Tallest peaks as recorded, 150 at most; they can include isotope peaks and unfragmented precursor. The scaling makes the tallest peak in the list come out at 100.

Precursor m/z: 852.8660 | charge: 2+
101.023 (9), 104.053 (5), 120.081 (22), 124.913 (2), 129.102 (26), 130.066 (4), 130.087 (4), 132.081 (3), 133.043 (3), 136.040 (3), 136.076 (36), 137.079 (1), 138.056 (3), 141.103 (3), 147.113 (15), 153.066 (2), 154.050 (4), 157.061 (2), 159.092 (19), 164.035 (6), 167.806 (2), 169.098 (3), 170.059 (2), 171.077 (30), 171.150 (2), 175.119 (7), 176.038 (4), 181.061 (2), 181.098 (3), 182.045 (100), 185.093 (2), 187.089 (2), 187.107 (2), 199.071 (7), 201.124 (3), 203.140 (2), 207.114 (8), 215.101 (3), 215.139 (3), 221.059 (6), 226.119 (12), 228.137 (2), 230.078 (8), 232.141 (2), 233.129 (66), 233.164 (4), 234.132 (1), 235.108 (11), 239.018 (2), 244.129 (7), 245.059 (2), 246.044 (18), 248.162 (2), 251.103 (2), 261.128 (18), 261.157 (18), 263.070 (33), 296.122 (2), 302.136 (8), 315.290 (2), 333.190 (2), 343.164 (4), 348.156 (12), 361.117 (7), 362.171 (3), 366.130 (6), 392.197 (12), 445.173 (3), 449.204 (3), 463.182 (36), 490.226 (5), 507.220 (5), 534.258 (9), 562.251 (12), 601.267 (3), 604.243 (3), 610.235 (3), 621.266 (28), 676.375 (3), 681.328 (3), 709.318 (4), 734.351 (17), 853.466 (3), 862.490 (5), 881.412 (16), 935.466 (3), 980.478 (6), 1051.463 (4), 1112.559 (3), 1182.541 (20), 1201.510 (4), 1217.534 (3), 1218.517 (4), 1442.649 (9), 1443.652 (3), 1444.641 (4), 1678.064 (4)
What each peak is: 147.11 (y1) | 261.16 (y2) | 392.20 (y3) | 507.22 (y4) | 621.27 (y5) | 734.35 (y6) | 881.41 (y7) | 980.48 (y8) | 1182.54 (y10) | 1442.65 (y12) | 263.07 (b2) | 129.10 (y1-18) | 130.09 (y1-17) | 244.13 (y2-17) | 604.24 (y5-17) | 199.07 (b2-64) | 245.06 (b2-18) | 296.12 (b3-64) | 302.14 (int SDV) | 343.16 (int IND) | 348.16 (int PYS) | 361.12 (int NDM) | 362.17 (int DVF) | 366.13 (int YSD) | 449.20 (int SDVF) | 463.18 (int PYSD) | 490.23 (int FIND) | 562.25 (int PYSDV) | 709.32 (int PYSDVF) | 104.05 (immonium M) | 120.08 (immonium F) | 136.08 (immonium Y) | 137.08 (immonium Y+i) | 1443.65 (y12+i)
Candidate: DM[Oxidation]PYSDVFINDMNK
Probability correct: 0.99
Other candidates: -
Calculated monoisotopic mass: 1703.7171 Da | Error: +0.2 ppm | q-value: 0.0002 | Residues the ladder does not order: D1-M2, P3-Y4, S5-D6

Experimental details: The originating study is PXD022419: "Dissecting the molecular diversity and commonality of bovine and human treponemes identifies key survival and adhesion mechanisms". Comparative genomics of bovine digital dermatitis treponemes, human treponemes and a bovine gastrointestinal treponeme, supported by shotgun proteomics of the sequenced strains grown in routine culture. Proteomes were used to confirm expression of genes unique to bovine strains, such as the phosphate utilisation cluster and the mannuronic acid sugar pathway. The peptides come from proteins digested with trypsin. Instrument of acquisition: Q Exactive.